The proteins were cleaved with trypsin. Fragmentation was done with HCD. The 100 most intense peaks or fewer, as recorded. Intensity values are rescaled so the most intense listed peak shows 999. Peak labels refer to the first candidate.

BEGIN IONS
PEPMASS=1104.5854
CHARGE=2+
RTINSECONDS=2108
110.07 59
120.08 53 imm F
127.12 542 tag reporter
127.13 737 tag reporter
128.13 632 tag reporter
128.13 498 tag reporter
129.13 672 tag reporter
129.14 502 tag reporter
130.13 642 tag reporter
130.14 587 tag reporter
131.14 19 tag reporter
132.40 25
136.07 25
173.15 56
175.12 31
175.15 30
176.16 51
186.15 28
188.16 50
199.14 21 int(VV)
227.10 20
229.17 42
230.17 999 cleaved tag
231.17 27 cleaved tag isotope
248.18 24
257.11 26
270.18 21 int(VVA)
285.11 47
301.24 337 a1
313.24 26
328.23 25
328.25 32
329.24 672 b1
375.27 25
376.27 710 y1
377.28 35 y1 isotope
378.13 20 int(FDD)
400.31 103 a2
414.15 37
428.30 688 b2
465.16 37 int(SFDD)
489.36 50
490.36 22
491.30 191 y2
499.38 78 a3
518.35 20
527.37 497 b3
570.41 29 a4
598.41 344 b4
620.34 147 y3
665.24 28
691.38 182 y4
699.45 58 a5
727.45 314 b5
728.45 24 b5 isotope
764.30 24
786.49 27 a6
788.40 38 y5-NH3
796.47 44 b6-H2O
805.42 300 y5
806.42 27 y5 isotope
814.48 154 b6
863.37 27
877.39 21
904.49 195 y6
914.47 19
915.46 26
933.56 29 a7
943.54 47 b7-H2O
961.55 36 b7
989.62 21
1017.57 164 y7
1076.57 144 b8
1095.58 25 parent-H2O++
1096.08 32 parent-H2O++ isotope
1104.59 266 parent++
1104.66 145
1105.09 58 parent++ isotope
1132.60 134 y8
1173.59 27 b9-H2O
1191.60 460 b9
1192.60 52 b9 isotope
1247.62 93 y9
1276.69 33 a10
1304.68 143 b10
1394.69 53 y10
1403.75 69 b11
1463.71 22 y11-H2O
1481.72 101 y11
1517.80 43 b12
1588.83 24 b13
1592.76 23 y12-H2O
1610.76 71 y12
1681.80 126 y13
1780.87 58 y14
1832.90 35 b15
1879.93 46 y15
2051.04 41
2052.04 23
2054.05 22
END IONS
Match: [TMT6plex]-VVVAESFDDIVNAEDK[TMT6plex]
Certainty: 0.99
PTMs: a TMT 6/10/11-plex tag on the N-terminus and a TMT 6/10/11-plex tag on K16
Calculated mass: 2207.1727 Da
Bonds covered: 15 of 15
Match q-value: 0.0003
Observed mass: 2207.156 Da
Residues whose order the peaks leave open: none